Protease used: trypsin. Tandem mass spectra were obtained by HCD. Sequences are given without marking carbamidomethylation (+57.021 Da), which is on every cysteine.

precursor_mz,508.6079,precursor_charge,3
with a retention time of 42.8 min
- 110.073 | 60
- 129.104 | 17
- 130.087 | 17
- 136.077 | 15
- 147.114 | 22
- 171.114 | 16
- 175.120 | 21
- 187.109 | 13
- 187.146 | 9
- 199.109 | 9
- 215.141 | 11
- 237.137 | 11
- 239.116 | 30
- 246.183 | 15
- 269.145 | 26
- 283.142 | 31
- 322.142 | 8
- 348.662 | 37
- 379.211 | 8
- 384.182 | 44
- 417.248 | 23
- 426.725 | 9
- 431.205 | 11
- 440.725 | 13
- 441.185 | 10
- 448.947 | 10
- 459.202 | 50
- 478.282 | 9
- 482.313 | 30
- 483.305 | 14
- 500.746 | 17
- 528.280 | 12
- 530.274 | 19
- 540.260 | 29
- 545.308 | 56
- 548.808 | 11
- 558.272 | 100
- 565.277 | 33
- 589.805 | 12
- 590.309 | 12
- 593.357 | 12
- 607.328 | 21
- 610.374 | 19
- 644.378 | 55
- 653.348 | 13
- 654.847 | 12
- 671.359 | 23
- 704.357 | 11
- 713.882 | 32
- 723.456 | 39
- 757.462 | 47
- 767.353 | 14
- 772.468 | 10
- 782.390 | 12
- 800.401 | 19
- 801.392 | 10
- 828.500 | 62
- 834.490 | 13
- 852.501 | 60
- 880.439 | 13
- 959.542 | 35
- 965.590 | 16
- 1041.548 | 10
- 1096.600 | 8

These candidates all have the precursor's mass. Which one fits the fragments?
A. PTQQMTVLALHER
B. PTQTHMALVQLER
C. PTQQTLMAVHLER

The answer is B, PTQTHMALVQLER. Counting the matched b and y ions gives 3 for A, 18 for B and 5 for C.

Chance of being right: 99%
Identified fragments:
mz,ion
175.120,y1
417.248,y3
545.308,y4
644.378,y5
757.462,y6
828.500,y7
959.542,y8
1096.600,y9
548.808,y9^2+
713.882,y12^2+
199.109,b2
565.277,b5
283.142,b5^2+
348.662,b6^2+
767.353,b7
384.182,b7^2+
880.439,b8
440.725,b8^2+
528.280,y4-NH3
654.847,y11-NH3^2+
171.114,a2
239.116,internal-TH
110.073,immonium H